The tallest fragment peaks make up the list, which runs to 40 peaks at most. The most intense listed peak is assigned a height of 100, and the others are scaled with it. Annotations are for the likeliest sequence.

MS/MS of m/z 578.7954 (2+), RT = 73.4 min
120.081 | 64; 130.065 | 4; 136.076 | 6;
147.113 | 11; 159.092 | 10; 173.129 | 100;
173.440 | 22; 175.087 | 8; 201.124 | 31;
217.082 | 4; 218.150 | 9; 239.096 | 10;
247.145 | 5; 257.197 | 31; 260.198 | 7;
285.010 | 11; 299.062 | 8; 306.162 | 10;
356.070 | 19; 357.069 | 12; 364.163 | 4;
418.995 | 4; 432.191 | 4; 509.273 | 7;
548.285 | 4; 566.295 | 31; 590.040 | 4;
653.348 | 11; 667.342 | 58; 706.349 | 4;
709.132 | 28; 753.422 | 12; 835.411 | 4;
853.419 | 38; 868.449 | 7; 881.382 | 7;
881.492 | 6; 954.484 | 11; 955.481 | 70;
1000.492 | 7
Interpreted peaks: imm(F) = 120.081; y1 = 147.113; imm(W) = 159.092; y2-NH3 = 201.124; y2 = 218.150; internal-WTGS = 432.191; y5 = 509.273; y6-H2O = 548.285; y6 = 566.295; y7 = 667.342; y8-H2O = 835.411; y8 = 853.419; y9 = 1000.492
Peptide call: GVFWTGSGFAK
Posterior probability: 99%
PTMs: none
Formula: C56H77N13O14
Matched intensity: 40%
Bond coverage: 7 of 10
From protein: Signal peptide peptidase-like 2B (SPPL2B, Q8TCT7)
Location: 496-506

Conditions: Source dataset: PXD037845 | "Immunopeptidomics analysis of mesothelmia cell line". This one is from Homo sapiens. No protease step here; the peptides were measured undigested. Recorded on Orbitrap Fusion.